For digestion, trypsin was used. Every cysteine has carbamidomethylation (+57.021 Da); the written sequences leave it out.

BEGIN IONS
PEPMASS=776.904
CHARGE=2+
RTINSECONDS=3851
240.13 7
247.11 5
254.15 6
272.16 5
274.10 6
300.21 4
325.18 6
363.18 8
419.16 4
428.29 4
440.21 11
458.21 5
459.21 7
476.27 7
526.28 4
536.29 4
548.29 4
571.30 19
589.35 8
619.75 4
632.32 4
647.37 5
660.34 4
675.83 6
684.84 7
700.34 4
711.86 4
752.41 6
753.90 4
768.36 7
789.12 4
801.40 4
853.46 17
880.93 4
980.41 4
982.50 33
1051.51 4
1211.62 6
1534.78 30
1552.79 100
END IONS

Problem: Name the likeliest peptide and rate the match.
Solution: LASADIETYLLEKS
Confidence in the match: high

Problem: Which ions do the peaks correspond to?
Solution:
272.16 b3
274.10 int SAD
325.18 b4-18
363.18 y3
440.21 b5-18
458.21 b5
476.27 y4
548.29 y9^2
571.30 b6
589.35 y5
632.32 y11-18^2
675.83 y12-18^2
684.84 y12^2
700.34 b7
752.41 y6
801.40 b8
853.46 y7
982.50 y8
1552.79 parent

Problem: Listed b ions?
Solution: b3, b5, b6, b7 and b8.